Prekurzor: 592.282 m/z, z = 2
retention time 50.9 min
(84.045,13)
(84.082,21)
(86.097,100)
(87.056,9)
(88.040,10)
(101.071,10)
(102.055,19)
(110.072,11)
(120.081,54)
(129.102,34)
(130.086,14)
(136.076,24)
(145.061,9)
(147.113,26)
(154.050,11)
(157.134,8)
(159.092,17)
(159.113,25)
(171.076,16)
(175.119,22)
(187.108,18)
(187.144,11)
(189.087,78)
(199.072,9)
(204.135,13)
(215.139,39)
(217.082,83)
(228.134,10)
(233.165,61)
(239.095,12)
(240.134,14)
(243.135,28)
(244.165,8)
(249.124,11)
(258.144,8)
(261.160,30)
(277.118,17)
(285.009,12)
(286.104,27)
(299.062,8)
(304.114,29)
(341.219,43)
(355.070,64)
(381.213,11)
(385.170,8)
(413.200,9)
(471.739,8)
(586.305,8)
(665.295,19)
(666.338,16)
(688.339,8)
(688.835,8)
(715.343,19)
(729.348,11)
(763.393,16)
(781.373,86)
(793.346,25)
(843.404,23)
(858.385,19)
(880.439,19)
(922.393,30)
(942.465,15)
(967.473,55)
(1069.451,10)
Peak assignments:
- y1 +K, 147.113
- y3 +SF, 381.213
- y7, 781.373
- y8 +V, 880.439
- y9 +S, 967.473
- b2 +SE, 217.082
- b3 +S, 304.114
- y1-H2O, 129.102
- y1-NH3, 130.086
- b2-H2O, 199.072
- b3-H2O, 286.104
- b4-H2O, 385.170
- a2, 189.087
- imm. E-H2O, 84.045
- imm. K-NH3, 84.082
- imm. D, 88.040
- imm. E, 102.055
- imm. F, 120.081
Shortlist: {"SESVDGVESFK": 0.90}
Calculated mass: 1182.5404 Da; Matched intensity: 40%; Cleavages seen: 5 of 10; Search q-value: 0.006; Observed mass: 1182.549 Da; Residues the ladder does not order: S1-E2, D5-E8, S9-F10

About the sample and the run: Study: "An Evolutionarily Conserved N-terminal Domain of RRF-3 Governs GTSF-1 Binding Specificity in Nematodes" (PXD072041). Species listed for the study: Caenorhabditis briggsae and Pristionchus pacificus. Enzymatic digestion was performed using trypsin. The fragmentation method was HCD, and the measurements were made on Q Exactive Plus.